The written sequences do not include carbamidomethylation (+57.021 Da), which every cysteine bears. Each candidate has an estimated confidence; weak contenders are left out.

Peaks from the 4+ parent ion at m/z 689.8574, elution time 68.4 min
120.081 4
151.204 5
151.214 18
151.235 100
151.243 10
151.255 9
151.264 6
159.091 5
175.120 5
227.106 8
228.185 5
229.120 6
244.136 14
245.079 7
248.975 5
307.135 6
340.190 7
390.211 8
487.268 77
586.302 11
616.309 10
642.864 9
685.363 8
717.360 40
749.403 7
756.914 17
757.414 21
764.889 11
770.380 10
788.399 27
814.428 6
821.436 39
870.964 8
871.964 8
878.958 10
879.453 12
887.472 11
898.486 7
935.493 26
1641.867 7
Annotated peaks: 175.120 [y(1)]; 390.211 [y(4)]; 487.268 [y(5)]; 244.136 [y(5)^2]; 616.309 [y(6)]; 717.360 [y(7)]; 788.399 [y(8)]; 887.472 [y(9)]; 340.190 [b(3)]; 642.864 [b(11)^2]; 756.914 [b(13)^2]; 1641.867 [b(14)]; 821.436 [b(14)^2]; 870.964 [b(15)^2]; 935.493 [b(16)^2]; 770.380 [y(8)-H2O]; 685.363 [p-H2O^4]; 227.106 [int(PE)]; 229.120 [int(LD)]; 245.079 [int(DE)]; 120.081 [F immonium]; 757.414 [b(13)^2 M+1]
Suggested sequence: LPELFETGRQLLDEVEVATEPAGSR (secure, 99%)
Calculated monoisotopic mass: 2755.4028 Da
Error: -0.8 ppm
Bond coverage: 12 of 24
Species: Homo sapiens
Measured neutral mass: 2755.400 Da
Order taken from the database: L1-E3, L4-L11, L12-D13, A22-S24

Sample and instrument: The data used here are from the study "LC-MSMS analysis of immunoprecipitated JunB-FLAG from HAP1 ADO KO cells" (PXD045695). The biological source of the sample is Homo sapiens. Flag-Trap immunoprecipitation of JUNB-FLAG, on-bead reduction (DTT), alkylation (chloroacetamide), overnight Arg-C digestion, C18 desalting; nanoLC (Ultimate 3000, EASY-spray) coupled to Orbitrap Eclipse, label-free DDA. The sample: strain: HAP1; material: cells; genotype: ADO knockout, transfected with JUNB-FLAG plasmid; health: chronic myelogenous leukemia derived cell line; treatment: non-targeting control siRNA; dose: 25 nM siRNA; medium: IMDM; extract: JUNB-FLAG immunoprecipitation (Flag-Trap), Arg-C digest. Instrument = Orbitrap Eclipse; fragmentation = HCD.